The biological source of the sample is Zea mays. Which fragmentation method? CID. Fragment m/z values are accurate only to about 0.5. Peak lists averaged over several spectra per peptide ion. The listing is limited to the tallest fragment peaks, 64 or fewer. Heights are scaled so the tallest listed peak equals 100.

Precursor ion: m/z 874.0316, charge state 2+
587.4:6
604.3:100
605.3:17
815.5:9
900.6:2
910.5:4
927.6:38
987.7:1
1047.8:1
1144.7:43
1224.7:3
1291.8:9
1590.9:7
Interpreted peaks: 604.3 = b3; 927.6 = b6; 1224.7 = b9; 587.4 = b3-NH3; 910.5 = b6-NH3; 605.3 = b3 iso1
Proposed peptides:
  (+229.16)-NLFPLLPEAFK(+229.16) 90%
PTMs: a TMT 6/10/11-plex tag on the N-terminus and a TMT 6/10/11-plex tag on K11; Calculated mass: 1746.0486 Da; Matched intensity: 70%; Bond coverage: 3 of 10; Stretches of unproven order: N1-F3, P4-L6, P7-A9, F10-K11